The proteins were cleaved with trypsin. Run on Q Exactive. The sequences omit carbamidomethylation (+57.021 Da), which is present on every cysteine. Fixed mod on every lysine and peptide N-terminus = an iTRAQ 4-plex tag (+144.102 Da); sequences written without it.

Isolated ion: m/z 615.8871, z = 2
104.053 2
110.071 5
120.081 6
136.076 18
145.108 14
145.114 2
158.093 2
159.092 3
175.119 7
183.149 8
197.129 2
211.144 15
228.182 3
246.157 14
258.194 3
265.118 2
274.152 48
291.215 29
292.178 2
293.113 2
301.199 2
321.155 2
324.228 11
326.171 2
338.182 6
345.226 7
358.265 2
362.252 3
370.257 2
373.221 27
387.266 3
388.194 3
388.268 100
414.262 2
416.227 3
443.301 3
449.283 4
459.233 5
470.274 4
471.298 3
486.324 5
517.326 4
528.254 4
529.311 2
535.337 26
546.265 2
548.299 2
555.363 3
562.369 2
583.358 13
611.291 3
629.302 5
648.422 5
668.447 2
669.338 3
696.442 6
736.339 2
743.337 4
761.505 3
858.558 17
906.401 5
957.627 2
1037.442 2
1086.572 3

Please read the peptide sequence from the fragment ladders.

Converting the precursor at m/z 615.8871 (2+) to neutral mass gives 1229.760 Da.

Here is the y series, read from the C-terminus and starting from water plus a proton (19.018):
y1 291.215: +272.197 = K(+144.10)
y2 388.268: +97.053 = P
y3 535.337: +147.069 = F
y4 648.422: +113.085 = L/I
y5 761.505: +113.083 = L/I
y6 858.558: +97.053 = P
y7 957.627: +99.069 = V
From the final y ion to the whole peptide (MH+): 273.14 = E with the terminal +144.10

From a start of one proton (1.007), the b ions read from the N-terminal end:
b1 274.152: +273.145 = E with the terminal +144.10
b2 373.221: +99.069 = V
b3 470.274: +97.053 = P
b4 583.358: +113.084 = L/I
b5 696.442: +113.084 = L/I
Delta mass, final b ion to full peptide (MH+ minus water): 516.31 = a stretch of undetermined residues

EVPLIFPK matches; calculated mass 1229.763 Da. Telling L from I takes more than these masses.

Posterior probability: 99%
Fragment ions: 120.081: imm F, 145.108: tag ion, 183.149: int PL-CO, 197.129: int VP, 211.144: int PL, 246.157: a1, 274.152: b1, 291.215: y1, 324.228: int PLI, 345.226: a2, 370.257: y2-H2O, 373.221: b2, 388.268: y2, 470.274: b3, 471.298: int PLIF, 517.326: y3-H2O, 535.337: y3, 555.363: a4, 583.358: b4, 648.422: y4, 668.447: a5, 696.442: b5, 761.505: y5, 858.558: y6, 957.627: y7